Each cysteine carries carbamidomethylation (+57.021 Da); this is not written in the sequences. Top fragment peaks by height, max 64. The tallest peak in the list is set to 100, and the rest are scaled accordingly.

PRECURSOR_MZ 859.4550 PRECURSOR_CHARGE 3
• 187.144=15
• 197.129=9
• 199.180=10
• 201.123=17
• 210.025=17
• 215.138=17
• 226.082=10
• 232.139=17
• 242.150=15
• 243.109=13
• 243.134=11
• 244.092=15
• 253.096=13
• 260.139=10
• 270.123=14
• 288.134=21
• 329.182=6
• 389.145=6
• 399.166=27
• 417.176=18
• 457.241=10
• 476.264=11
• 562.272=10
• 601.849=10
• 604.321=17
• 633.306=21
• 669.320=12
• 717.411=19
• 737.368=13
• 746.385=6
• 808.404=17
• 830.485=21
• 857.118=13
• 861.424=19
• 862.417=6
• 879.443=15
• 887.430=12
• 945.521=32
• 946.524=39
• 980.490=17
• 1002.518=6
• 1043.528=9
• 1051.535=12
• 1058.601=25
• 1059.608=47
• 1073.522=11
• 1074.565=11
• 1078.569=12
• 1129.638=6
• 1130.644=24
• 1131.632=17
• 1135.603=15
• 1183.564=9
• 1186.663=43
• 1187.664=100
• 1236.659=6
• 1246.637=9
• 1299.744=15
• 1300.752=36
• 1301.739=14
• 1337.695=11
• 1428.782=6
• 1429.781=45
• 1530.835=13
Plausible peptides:
1) (carb)-YSPEKGRWTELGALDILQMLGR: 90%
Calculated monoisotopic mass: 2575.3217 Da
Precursor mass error: +8.3 ppm
Matched intensity: 26%
Bond coverage: 12 of 21
From protein: U5 small nuclear ribonucleoprotein 200 kDa helicase (SNRNP200, O75643)
Location: 834-855
Organism: Homo sapiens
Precursor neutral mass: 2575.343 Da
Assigned peaks:
- 232.139: y(2)+
- 242.150: int. LGA
- 399.166: int. WTE-H2O
- 417.176: int. WTE
- 476.264: y(4)+
- 604.321: y(5)+
- 717.411: y(6)+
- 830.485: y(7)+
- 861.424: b(7)+
- 945.521: y(8)+
- 1058.601: y(9)+
- 1129.638: y(10)+
- 1186.663: y(11)+
- 1299.744: y(12)+
- 1428.782: y(13)+

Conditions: Material from Homo sapiens was analysed. Recorded for this sample: material: lung tissue; clinical group: lung adenocarcinoma tumor; method: nanoLC-MS/MS, Q Exactive Plus, data-dependent, label-free. Fragment ions were generated by HCD.